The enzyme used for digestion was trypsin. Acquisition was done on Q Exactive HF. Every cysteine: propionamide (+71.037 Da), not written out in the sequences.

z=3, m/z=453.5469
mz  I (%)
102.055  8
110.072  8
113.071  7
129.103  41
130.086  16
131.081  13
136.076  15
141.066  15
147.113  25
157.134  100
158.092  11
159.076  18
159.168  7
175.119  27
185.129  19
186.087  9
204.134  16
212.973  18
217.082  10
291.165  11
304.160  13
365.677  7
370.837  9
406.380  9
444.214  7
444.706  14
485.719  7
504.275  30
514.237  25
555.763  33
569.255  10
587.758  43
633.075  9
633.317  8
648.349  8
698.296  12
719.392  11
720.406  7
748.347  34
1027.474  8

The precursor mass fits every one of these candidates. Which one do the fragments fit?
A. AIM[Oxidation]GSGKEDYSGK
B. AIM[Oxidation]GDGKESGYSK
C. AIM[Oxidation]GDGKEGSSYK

It is A, AIM[Oxidation]GSGKEDYSGK. How many b and y ions does each candidate match? 10 for A, 6 for B and 6 for C.

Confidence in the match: near certain
Peak identities: 102.055: imm E, 129.103: y1-H2O, 130.086: y1-NH3, 136.076: imm Y, 147.113: y1, 157.134: a2, 185.129: b2, 204.134: y2, 291.165: y3, 485.719: y9²⁺, 514.237: y10²⁺, 569.255: y5, 587.758: y11²⁺, 698.296: y6, 1027.474: y10